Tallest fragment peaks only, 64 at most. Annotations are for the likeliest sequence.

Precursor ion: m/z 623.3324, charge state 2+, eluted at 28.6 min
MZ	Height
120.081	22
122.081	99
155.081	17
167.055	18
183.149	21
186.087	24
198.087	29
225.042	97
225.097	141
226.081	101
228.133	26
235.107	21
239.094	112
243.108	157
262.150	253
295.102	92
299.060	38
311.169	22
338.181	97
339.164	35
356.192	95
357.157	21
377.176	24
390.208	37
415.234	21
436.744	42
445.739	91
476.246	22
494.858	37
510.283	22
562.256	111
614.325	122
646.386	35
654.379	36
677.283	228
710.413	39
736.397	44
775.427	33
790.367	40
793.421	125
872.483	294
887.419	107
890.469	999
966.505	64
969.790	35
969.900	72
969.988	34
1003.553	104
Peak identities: y2 +SR 262.150, y3 +D 377.176, y4 +V 476.246, y6 +LF 736.397, y7 +G 793.421, y8 +P 890.469, y8++ 445.739, y9 +L 1003.553, b2 +QN 243.108, b3 +L 356.192, b2-H2O 225.097, b2-NH3 226.081, b3-H2O 338.181, b3-NH3 339.164, b9-H2O 966.505, precursor-H2O++ 614.325, int PG 155.081, int NL 228.133, int PGLF 415.234, imm F 120.081
Call: QNLPGLFVDSR
Reliability: very strong, 99%
Lower-ranked matches: none
Modifications: none
Formula: C55H88N16O17
Monoisotopic mass: 1244.6513 Da
Precursor mass error: -0.9 ppm
Matched intensity: 59%
Taxon: Spironucleus salmonicida
Residues the ladder does not order: Q1-N2, L6-F7, S10-R11
Probable co-eluting peptide: GQSFILDESPLDGDNTR/3 at m/z 621.96, with b2 186.087, y3 390.208, y5 562.256, y6 677.283, y7 790.367, y8 887.419

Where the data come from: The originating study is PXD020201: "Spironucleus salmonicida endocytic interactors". Sample: Spironucleus salmonicida. The sample: extract: native anti-HA co-immunoprecipitation eluate. The protease used was trypsin. What were the spectra measured on? Orbitrap Fusion Lumos.